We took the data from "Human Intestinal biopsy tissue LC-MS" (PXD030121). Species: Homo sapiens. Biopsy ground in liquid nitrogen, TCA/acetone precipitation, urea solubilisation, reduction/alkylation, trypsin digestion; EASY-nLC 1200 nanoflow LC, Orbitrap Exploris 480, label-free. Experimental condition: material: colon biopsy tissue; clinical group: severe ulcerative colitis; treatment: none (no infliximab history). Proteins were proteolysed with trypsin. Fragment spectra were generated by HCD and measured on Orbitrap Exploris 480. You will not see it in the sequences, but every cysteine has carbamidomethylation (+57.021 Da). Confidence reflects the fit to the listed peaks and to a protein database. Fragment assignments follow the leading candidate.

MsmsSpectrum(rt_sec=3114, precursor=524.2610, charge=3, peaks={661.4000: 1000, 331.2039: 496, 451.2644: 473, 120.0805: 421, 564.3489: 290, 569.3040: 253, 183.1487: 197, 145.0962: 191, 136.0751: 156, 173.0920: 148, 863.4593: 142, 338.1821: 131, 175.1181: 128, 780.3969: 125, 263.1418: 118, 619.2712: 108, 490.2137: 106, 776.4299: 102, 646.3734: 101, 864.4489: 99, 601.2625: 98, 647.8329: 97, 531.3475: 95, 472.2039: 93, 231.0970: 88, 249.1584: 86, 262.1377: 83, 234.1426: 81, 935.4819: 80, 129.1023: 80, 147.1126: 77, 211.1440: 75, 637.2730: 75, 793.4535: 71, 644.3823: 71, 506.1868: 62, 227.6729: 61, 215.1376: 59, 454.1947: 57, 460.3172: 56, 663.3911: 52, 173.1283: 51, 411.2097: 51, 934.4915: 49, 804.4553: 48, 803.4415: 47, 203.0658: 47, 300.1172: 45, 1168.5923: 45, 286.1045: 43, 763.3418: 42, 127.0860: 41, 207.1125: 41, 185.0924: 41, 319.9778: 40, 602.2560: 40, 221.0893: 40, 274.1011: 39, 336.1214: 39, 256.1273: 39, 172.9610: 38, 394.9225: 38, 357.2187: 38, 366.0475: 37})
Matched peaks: y1+ +R = 175.1181 | y2+ +Y = 338.1821 | y3+ +L = 451.2644 | y4+ +I = 564.3489 | y5+ +P = 661.4000 | y5++ = 331.2039 | y6+ +D = 776.4299 | y7+ +S = 863.4593 | y8+ +A = 934.4915 | y10+ +SF = 1168.5923 | b2+ +TA = 173.0920 | b5+ +TES = 490.2137 | b6+ +F = 637.2730 | y5-NH3+ = 644.3823 | b3-H2O+ = 256.1273 | b5-H2O+ = 472.2039 | b6-H2O+ = 619.2712 | a2+ = 145.0962 | int. PI-CO = 183.1487 | int. SD = 203.0658 | int. PI = 211.1440 | int. TE = 231.0970 | int. ASD = 274.1011 | int. SDP = 300.1172 | imm F = 120.0805 | imm Y = 136.0751
Call: TATESFASDPILYR
Certainty: high
Theoretical neutral mass: 1569.7675 Da
Bonds covered: 11 of 13
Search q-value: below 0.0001
Taxon: Homo sapiens
Residues the ladder does not order: T1-A2, T3-E4